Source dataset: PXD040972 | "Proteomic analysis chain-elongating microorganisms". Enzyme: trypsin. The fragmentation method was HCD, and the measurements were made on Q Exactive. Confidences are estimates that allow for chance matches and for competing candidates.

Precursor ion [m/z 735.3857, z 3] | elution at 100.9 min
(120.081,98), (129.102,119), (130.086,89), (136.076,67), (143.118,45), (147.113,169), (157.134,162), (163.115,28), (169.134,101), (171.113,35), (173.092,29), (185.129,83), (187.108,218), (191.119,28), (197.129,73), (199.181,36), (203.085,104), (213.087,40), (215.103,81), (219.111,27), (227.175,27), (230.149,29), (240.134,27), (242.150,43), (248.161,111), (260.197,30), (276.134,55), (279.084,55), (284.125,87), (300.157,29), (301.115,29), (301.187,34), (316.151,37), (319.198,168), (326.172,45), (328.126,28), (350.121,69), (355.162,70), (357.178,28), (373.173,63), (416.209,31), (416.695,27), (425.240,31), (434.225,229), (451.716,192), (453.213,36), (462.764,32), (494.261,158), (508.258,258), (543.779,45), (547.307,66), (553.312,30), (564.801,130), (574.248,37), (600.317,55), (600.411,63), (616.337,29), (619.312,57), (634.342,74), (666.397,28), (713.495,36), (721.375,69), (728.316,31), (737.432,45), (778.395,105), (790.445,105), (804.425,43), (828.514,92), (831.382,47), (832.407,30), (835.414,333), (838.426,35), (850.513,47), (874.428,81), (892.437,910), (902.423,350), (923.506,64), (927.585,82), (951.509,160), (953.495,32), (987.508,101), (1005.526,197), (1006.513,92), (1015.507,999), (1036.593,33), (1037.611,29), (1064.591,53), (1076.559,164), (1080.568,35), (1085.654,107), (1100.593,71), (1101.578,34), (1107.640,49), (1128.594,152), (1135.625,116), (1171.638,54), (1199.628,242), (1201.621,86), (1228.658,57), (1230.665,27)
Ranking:
1. M[+15.9949]MALRPDALIALGGGSSIDATK - 0.55
2. MM[+15.9949]ALRPDALIALGGGSSIDATK - 0.45
Assignments for the leading candidate: 129.102 = y1-H2O, 130.086 = y1-NH3, 143.118 = LG-CO internal, 147.113 = y1, 157.134 = AL-CO internal, 171.113 = LG internal, 173.092 = AT internal, 185.129 = AL internal, 199.181 = LI-CO internal, 203.085 = MA internal, 213.087 = PD internal, 227.175 = LI internal, 230.149 = y2-H2O, 242.150 = ALG internal, 248.161 = y2, 279.084 = b2, 284.125 = PDA internal, 300.157 = DAL internal, 301.187 = y3-H2O, 316.151 = SID internal, 319.198 = y3, 350.121 = b3, 434.225 = y4, 451.716 = b8++, 494.261 = y11-H2O++, 508.258 = b9++, 547.307 = y5, 564.801 = b10++, 600.317 = b11++, 616.337 = y6-H2O, 619.312 = b5, 634.342 = y6, 721.375 = y7, 778.395 = y8, 831.382 = b7, 835.414 = y9, 838.426 = b8-CH4SO, 874.428 = y10-H2O, 892.437 = y10, 902.423 = b8, 951.509 = b9-CH4SO, 987.508 = y11-H2O, 1005.526 = y11, 1015.507 = b9, 1064.591 = b10-CH4SO, 1076.559 = y12, 1100.593 = a10, 1128.594 = b10, 1135.625 = b11-CH4SO, 1171.638 = y13-H2O, 1199.628 = b11